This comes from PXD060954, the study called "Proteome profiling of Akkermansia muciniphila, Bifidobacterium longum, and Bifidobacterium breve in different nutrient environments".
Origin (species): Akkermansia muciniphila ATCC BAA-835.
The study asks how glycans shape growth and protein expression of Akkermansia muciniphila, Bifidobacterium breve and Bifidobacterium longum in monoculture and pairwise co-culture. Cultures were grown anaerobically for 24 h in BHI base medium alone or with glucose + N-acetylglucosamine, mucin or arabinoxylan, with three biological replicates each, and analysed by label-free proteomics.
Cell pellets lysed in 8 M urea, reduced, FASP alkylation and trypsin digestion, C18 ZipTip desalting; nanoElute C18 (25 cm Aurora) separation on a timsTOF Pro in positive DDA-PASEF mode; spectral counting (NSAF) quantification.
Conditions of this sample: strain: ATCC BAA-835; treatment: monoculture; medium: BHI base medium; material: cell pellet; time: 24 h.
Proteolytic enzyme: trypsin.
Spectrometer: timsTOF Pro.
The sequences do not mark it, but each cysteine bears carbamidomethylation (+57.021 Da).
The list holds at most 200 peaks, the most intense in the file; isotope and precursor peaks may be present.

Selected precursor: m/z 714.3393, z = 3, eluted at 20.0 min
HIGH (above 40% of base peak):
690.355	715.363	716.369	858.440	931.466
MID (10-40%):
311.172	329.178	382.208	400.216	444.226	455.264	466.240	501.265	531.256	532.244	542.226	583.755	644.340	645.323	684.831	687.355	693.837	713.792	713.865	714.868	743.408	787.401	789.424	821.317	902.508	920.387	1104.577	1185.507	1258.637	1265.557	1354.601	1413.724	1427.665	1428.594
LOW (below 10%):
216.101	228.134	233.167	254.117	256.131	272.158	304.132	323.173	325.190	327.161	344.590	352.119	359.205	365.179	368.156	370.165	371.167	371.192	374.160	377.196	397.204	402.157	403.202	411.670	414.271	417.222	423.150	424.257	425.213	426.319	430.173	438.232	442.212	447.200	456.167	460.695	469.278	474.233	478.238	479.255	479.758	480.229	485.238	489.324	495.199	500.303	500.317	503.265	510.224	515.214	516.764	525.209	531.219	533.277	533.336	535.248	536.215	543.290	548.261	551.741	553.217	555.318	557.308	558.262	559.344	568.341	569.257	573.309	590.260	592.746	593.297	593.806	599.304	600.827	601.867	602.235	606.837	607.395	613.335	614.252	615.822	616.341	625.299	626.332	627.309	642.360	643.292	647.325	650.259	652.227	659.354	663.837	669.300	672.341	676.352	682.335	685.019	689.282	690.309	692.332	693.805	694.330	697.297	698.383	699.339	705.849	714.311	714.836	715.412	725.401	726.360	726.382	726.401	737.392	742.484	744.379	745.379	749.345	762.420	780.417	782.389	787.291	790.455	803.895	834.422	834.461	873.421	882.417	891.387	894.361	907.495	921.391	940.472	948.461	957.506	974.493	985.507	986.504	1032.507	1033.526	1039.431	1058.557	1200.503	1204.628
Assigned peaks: int(TVA) 272.16, y3 403.20, y9++ 479.26, y9++ isotope 479.76, y4-NH3 515.21, y4 532.24, b5 536.22, y5 645.32, b6 650.26, y6-NH3 699.34, y7 787.40, b8 821.32, y8 858.44, b9 920.39, b9 isotope 921.39, y9-NH3 940.47, y9 957.51, y10 1058.56, b12-H2O 1265.56, b13 1354.60
Sequences that fit:
  PMSGYNGNVYTVAAALENNR, probability 0.90
PTMs: none
Formula: C91H141N27O31S
Calculated monoisotopic mass: 2140.0008 Da
Mass error: -2.2 ppm
Cleavages seen: 11 of 19
Protein: Outer membrane autotransporter barrel domain protein (Amuc_0687, B2UPY9)
Precursor neutral mass: 2139.996 Da
Order not fixed by the main ion series: P1-Y5, G7-N8, N18-R20